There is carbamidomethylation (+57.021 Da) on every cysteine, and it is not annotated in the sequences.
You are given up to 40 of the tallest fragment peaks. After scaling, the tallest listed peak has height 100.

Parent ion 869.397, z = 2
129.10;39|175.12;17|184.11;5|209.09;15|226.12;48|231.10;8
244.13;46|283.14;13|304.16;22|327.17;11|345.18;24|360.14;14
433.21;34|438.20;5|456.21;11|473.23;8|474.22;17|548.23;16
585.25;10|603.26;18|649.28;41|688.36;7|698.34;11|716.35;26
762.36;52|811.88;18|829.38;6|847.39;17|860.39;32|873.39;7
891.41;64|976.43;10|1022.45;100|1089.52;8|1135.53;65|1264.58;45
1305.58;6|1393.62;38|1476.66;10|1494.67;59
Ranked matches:
1) DKTEELMELTDEQ[Deamidated]R [0.99]
Matched intensity: 92% | Bond coverage: 13 of 13 | Precursor neutral mass: 1736.779 Da
Peak labels:
175.12,y1+
226.12,b2-H2O+
231.10,TE internal
244.13,b2+
304.16,y2+
327.17,b3-H2O+
345.18,b3+
360.14,TEE internal
433.21,y3+
456.21,b4-H2O+
473.23,TEEL internal
474.22,b4+
548.23,y4+
585.25,b5-H2O+
603.26,b5+
649.28,y5+
688.36,a6+
698.34,b6-H2O+
716.35,b6+
762.36,y6+
811.88,y13++
829.38,b7-H2O+
847.39,b7+
860.39,parent-H2O++
873.39,y7-H2O+
891.41,y7+
976.43,b8+
1022.45,y8+
1089.52,b9+
1135.53,y9+
1264.58,y10+
1393.62,y11+
1476.66,y12-H2O+
1494.67,y12+

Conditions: The sample under study is from Homo sapiens. Enzyme used for proteolysis: trypsin. The experiment used HCD for fragmentation.